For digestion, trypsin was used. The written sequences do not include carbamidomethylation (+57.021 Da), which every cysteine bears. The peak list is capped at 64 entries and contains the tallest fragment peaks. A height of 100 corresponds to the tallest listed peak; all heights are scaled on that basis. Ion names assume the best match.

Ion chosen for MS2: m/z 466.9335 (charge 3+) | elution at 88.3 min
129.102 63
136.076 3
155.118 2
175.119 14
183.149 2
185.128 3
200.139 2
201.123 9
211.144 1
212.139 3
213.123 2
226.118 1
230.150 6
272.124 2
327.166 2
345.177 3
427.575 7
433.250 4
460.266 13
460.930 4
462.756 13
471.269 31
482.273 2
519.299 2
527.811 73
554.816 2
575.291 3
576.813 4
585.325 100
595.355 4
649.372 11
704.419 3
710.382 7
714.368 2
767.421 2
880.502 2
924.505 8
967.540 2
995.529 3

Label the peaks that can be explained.
175.12 y(1) +R | 460.27 y(3) +WV | 575.29 y(4) +D | 471.27 y(7) 2+ +PIR | 527.81 y(8) 2+ +I | 585.33 y(9) 2+ +D | 649.37 y(10) 2+ +K | 433.25 y(10) 3+ | 230.15 b(2) +TK | 345.18 b(3) +D | 714.37 y(5)-NH3 | 924.51 y(7)-NH3 | 462.76 y(7)-NH3 2+ | 519.30 y(8)-NH3 2+ | 576.81 y(9)-NH3 2+ | 212.14 b(2)-H2O | 213.12 b(2)-NH3 | 327.17 b(3)-H2O | 460.93 precursor-H2O 3+ | 183.15 int. IP-CO | 211.14 int. IP | 482.27 int. PIRD | 767.42 int. PIRDWV

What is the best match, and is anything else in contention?
1. TKDIPIRDWVR - very strong